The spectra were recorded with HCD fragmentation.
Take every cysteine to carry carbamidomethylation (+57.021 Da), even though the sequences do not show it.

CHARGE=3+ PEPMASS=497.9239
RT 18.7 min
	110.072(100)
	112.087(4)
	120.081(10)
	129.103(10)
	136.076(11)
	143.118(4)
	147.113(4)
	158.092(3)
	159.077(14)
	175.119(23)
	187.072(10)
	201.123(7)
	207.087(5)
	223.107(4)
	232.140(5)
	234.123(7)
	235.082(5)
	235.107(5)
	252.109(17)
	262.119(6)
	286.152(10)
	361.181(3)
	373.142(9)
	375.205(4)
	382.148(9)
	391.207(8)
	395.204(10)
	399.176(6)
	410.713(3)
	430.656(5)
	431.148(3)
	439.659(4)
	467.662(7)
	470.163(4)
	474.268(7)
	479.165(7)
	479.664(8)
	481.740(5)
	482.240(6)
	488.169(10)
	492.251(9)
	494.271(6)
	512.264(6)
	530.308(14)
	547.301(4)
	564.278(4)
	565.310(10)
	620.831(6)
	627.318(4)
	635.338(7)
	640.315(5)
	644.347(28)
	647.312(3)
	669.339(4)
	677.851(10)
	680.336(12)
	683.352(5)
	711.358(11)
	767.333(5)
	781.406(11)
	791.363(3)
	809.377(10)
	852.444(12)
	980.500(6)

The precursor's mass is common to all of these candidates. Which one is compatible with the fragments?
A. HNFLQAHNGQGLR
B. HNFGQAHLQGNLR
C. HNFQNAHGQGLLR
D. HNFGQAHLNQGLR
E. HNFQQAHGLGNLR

Candidate A: HNFLQAHNGQGLR. b and y ion matches: 15 for A, 6 for B, 6 for C, 6 for D and 6 for E.

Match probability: 99%
Marked peaks: 110.07 -> immonium H, 112.09 -> immonium R-NH3, 120.08 -> immonium F, 158.09 -> y1-NH3, 175.12 -> y1, 234.12 -> NF-CO internal, 235.08 -> b2-NH3, 252.11 -> b2, 262.12 -> NF internal, 375.21 -> NFL internal, 382.15 -> b3-NH3, 391.21 -> y7²⁺, 399.18 -> b3, 482.24 -> y9-NH3²⁺, 492.25 -> parent-NH3³⁺, 512.26 -> b4, 530.31 -> y5, 547.30 -> y10²⁺, 620.83 -> y11²⁺, 627.32 -> y6-NH3, 640.32 -> b5, 644.35 -> y6, 669.34 -> y12-NH3²⁺, 677.85 -> y12²⁺, 711.36 -> b6, 781.41 -> y7, 852.44 -> y8, 980.50 -> y9